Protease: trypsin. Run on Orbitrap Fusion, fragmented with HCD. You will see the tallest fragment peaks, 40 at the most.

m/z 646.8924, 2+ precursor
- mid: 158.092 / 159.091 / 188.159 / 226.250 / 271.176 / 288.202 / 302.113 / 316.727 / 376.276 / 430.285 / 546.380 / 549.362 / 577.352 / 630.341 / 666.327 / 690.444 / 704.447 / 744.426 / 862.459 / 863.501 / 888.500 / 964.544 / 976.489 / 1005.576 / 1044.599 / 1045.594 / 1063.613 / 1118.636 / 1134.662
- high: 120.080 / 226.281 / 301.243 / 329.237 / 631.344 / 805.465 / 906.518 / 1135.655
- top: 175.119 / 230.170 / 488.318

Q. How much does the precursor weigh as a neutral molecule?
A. Neutral mass: 1291.770 Da; formula: (m/z − 1.00728) × 2.

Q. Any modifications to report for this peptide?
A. Yes, namely a TMT 6/10/11-plex tag on the N-terminus.

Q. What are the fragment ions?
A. 175.119 -> y1; 288.202 -> y2; 488.318 -> y4; 863.501 -> y7; 964.544 -> y8; 329.237 -> b1; 430.285 -> b2; 577.352 -> b3; 690.444 -> b4; 805.465 -> b5; 906.518 -> b6; 1005.576 -> b7; 158.092 -> y1-17; 271.176 -> y2-17; 888.500 -> b6-18; 301.243 -> a1; 549.362 -> a3; 120.080 -> immonium F; 230.170 -> tag ion

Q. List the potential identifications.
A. [TMT6plex]-VTFIDTVLR
Conf.: 99%